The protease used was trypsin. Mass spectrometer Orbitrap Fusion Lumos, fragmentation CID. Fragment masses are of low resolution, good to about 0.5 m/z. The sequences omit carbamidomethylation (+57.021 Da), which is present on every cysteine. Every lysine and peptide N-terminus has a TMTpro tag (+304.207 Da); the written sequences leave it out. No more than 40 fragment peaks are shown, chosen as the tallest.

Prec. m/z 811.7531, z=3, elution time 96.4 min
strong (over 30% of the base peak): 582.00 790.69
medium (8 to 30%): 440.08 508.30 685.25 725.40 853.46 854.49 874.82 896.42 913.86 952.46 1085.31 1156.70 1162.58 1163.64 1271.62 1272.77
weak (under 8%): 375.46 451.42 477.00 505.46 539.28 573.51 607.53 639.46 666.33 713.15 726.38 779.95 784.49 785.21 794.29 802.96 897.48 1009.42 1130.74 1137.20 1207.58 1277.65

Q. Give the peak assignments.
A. 440.08 y3 +QHR, 725.40 y6 +GEV, 853.46 y7 +Q, 952.46 y8 +V, 1162.58 y10 +PL, 582.00 y10 2+, 1277.65 y11 +D, 639.46 y11 2+, 666.33 b3 +DM[Oxidation]V, 896.42 b5 +TE, 1009.42 b6 +L, 1156.70 b7 +F, 1271.62 b8 +D, 685.25 b9 2+ +P, 790.69 b11 2+ +LV, 726.38 y6 13C, 854.49 y7 13C, 897.48 b5 13C, 1163.64 y10 13C, 1272.77 b8 13C

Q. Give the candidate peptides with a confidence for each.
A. DM[Oxidation]VTELFDPLVQGEVQHR (99%)

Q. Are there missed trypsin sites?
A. None present.

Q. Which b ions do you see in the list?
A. b3, b5, b6, b7, b8, b9 and b11.

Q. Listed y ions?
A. y3, y6, y7, y8, y10 and y11.